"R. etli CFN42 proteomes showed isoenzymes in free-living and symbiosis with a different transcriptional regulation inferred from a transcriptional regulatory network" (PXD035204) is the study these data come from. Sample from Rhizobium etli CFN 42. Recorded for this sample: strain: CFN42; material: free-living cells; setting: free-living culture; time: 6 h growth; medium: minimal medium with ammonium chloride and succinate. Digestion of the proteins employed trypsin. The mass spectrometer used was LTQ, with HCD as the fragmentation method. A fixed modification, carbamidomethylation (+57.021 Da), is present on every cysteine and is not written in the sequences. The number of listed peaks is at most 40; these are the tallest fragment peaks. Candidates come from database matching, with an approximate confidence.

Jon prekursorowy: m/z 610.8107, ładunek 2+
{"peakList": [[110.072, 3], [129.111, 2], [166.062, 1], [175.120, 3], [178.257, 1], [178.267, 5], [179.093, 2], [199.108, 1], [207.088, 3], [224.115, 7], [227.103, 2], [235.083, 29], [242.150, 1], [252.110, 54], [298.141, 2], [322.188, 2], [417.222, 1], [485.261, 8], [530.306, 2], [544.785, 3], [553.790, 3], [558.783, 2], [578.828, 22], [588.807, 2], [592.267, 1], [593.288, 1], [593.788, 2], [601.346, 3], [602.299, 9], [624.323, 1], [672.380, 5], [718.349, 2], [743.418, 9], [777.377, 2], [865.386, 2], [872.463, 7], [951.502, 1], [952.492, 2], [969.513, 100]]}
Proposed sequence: NHPEAAALNAGR
Assignment confidence: 99%
PTMs: none
Elemental formula: C50H81N19O17
Error: +0.9 ppm
Intensity explained: 82%
Source protein: alpha-L-fucosidase (RHE_PF00304, Q2JYZ2)
Taxon: Rhizobium etli
Measured neutral mass: 1219.607 Da
Ion assignments:
m/z 110.072: immonium H
m/z 175.120: y(1)
m/z 199.108: int. PE-CO
m/z 224.115: a(2)
m/z 227.103: int. PE
m/z 235.083: b(2)-NH3
m/z 252.110: b(2)
m/z 298.141: int. PEA
m/z 417.222: y(4)
m/z 485.261: y(10)++
m/z 530.306: y(5)
m/z 544.785: y(11)-H2O++
m/z 553.790: y(11)++
m/z 601.346: y(6)
m/z 602.299: p-NH3++
m/z 672.380: y(7)
m/z 743.418: y(8)
m/z 872.463: y(9)
m/z 951.502: y(10)-H2O
m/z 952.492: y(10)-NH3
m/z 969.513: y(10)